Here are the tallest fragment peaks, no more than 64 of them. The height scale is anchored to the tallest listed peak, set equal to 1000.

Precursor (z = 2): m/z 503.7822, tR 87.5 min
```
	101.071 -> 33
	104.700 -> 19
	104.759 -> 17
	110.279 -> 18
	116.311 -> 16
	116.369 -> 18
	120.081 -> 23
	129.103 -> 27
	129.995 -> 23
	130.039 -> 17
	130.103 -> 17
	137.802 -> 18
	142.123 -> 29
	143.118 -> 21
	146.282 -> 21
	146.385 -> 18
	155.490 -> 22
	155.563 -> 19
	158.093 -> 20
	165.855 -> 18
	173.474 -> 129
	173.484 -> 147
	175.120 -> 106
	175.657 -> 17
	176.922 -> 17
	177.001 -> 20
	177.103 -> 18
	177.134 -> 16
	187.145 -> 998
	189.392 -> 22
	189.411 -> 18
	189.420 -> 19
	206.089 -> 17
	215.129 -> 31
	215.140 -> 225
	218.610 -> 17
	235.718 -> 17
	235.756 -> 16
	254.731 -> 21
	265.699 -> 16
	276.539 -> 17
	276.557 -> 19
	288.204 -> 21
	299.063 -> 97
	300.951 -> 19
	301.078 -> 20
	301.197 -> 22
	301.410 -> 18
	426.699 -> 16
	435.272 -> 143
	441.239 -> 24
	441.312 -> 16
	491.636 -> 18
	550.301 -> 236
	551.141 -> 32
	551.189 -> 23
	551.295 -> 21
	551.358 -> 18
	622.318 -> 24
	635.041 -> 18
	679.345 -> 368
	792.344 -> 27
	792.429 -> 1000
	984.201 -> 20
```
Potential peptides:
1. TIIEDFLR - confident, 99%
Mods: none; Theoretical neutral mass: 1005.5495 Da; Mass error: +0.3 ppm; Matched intensity: 69%; Backbone bonds with an ion: 6 of 7; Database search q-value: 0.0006; Protein: Threonine--tRNA ligase (thrS, Q728R5); Position in protein: 274-281; Observed mass: 1005.550 Da; Order not shown by the fragments: T1-I2
What each peak is:
120.081,F immonium
158.093,y1-NH3
175.120,y1
187.145,a2
215.140,b2
288.204,y2
435.272,y3
550.301,y4
679.345,y5
792.429,y6

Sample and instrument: This sample is of Nitratidesulfovibrio vulgaris str. Hildenborough origin. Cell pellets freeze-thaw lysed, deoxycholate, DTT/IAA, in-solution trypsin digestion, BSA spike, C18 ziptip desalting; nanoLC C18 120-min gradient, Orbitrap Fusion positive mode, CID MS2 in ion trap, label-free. Experimental condition: strain: Hildenborough DSM 644; material: whole cell pellet; treatment: no sulfamethoxazole; dose: 0 µM; medium: hydrogen, acetate, sulfate; time: day 31, late stationary phase; extract: tryptic digest of crude extract. Protein digestion was performed with trypsin. Acquired on Orbitrap Fusion with HCD.